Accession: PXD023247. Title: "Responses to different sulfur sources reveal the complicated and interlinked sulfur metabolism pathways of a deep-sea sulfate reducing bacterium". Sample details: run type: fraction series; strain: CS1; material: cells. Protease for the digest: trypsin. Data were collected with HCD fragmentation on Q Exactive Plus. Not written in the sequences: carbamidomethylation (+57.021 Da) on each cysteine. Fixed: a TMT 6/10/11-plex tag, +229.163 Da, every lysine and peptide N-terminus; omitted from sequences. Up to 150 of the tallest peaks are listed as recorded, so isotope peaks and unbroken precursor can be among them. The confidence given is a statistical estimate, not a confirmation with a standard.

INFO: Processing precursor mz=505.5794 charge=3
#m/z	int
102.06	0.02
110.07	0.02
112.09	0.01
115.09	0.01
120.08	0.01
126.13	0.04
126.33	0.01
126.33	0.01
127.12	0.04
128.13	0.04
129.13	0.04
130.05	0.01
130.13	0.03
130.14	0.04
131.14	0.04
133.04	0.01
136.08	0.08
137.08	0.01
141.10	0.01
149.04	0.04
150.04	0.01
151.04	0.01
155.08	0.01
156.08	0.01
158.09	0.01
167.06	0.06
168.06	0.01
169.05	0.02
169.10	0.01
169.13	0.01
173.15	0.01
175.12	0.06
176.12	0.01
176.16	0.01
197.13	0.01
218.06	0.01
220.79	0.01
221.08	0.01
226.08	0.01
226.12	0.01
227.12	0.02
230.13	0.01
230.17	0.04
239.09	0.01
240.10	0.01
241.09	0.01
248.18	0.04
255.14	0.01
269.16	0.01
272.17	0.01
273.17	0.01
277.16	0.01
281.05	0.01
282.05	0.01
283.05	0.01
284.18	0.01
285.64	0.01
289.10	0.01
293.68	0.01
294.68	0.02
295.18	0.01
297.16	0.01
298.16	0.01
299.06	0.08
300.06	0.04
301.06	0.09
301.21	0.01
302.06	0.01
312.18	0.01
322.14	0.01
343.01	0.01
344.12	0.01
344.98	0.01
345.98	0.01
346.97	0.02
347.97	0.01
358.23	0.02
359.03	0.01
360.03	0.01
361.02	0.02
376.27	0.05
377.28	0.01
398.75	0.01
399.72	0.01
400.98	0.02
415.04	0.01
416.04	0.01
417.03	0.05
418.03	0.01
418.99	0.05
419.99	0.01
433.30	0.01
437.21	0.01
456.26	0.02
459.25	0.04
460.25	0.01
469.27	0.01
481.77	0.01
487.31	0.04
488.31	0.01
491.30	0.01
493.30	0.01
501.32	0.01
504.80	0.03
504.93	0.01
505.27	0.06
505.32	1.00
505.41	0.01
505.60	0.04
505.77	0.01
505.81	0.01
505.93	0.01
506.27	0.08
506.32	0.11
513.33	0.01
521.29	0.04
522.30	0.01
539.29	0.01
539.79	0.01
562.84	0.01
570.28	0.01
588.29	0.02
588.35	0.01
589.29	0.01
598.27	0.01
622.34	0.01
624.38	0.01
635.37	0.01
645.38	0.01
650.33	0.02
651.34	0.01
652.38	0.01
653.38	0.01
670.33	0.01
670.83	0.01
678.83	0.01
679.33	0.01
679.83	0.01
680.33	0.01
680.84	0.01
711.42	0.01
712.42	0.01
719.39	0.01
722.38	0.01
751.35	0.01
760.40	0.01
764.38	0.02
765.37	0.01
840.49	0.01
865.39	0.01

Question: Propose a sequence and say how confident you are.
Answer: AGYENYEFHR, probability 0.99

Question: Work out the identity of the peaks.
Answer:
102.06  E immonium
110.07  H immonium
112.09  R-NH3 immonium
120.08  F immonium
126.13  tag reporter
127.12  tag reporter
128.13  tag reporter
129.13  tag reporter
130.13  tag reporter
130.14  tag reporter
131.14  tag reporter
136.08  Y immonium
137.08  Y immonium M+1
158.09  y1-NH3+
175.12  y1+
176.12  y1+ M+1
230.13  y3++
230.17  cleaved tag
285.64  y4-H2O++
301.21  b1+
312.18  y2+
358.23  b2+
459.25  y3+
460.25  y3+ M+1
493.30  a3+
521.29  b3+
522.30  b3+ M+1
570.28  y4-H2O+
588.29  y4+
589.29  y4+ M+1
622.34  a4+
650.33  b4+
651.34  b4+ M+1
751.35  y5+
764.38  b5+
865.39  y6+

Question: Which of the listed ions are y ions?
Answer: y1, y2, y3, y4, y5 and y6.

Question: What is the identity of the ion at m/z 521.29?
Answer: Ion: b3+. m/z: 521.29. Corresponds to the first 3 residues (AGY), charge 1+.